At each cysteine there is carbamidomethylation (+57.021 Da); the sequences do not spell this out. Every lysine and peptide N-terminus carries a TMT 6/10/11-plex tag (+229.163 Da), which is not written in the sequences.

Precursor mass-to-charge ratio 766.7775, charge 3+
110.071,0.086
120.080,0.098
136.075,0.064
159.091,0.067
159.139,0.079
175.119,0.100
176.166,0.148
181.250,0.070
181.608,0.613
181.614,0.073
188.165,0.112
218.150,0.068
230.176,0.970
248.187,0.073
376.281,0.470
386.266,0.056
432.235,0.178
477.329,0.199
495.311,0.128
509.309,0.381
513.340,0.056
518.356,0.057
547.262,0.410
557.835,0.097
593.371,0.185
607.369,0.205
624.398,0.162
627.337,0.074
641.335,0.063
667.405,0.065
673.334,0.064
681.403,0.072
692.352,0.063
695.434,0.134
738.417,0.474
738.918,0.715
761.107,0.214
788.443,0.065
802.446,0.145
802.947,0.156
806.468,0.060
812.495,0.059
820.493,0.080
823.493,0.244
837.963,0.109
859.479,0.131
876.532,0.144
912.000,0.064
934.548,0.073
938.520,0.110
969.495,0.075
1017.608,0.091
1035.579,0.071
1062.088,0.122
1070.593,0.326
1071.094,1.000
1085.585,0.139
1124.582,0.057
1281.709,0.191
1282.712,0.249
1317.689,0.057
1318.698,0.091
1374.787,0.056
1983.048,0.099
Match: SDDLKPVFDQAFTK (prob. 99%)
Mods: only the fixed ones | Calculated monoisotopic mass: 2297.2876 Da | Precursor mass error: +10.0 ppm | Intensity explained: 48% | Protein's organism: Escherichia coli
Explained peaks:
376.281,y1
477.329,y2
624.398,y3
695.434,y4
823.493,y5
938.520,y6
1085.585,y7
1281.709,y9
876.532,y11(2+)
432.235,b2
547.262,b3
1017.608,b5
509.309,b5(2+)
557.835,b6(2+)
607.369,b7(2+)
738.417,b9(2+)
802.446,b10(2+)
837.963,b11(2+)
806.468,y5-17
761.107,precursor-17(3+)
120.080,immonium F
738.918,b9(2+) M+1
802.947,b10(2+) M+1
1282.712,y9 M+1

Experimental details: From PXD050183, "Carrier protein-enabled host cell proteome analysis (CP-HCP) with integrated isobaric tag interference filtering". The sample originates from Escherichia coli. Experimental condition: strain: DH5-alpha; material: cell lysate digest; medium: LB broth. The peptides result from digestion with trypsin. The spectra come from Orbitrap Fusion, and fragmentation was by HCD.